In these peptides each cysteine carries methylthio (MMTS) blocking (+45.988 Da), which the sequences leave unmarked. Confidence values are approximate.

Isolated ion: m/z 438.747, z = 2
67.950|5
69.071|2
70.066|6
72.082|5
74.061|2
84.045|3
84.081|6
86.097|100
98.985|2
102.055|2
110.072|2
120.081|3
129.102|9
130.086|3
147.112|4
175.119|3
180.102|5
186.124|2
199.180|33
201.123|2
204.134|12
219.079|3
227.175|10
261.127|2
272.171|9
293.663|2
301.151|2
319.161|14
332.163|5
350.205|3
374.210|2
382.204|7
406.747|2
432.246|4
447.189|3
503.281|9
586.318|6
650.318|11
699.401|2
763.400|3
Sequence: ILM[Oxidation]AIN[Deamidated]GK
Confidence: firm
From protein: Membrane-associated progesterone receptor component 1 (PGRMC1, O00264)
Protein positions: 89-96
Peak assignments: 86.097 -> immonium L/I, 199.180 -> a2, 319.161 -> y3, 204.134 -> y2, 650.318 -> y6, 227.175 -> b2, 503.281 -> y5, 129.102 -> y1-H2O, 382.204 -> y7++, 586.318 -> y6-CH4SO, 84.081 -> immonium K-NH3, 332.163 -> internal LM[Oxidation]A, 432.246 -> y4, 147.112 -> y1, 219.079 -> internal M[Oxidation]A, 350.205 -> y7-CH4SO++, 763.400 -> y7, 447.189 -> internal M[Oxidation]AIN[Deamidated], 130.086 -> y1-NH3, 186.124 -> y2-H2O, 261.127 -> internal LM[Oxidation], 301.151 -> y3-H2O, 374.210 -> b3, 406.747 -> p-CH4SO++, 699.401 -> y7-CH4SO

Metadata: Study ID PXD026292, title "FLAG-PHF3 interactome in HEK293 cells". The sample comes from Homo sapiens. Recorded for this sample: strain: HEK293T; material: cells (anti-FLAG immunoprecipitate); time: 48 h after transfection. The peptides result from digestion with trypsin. The instrument in this experiment was Q Exactive; ions were fragmented by HCD.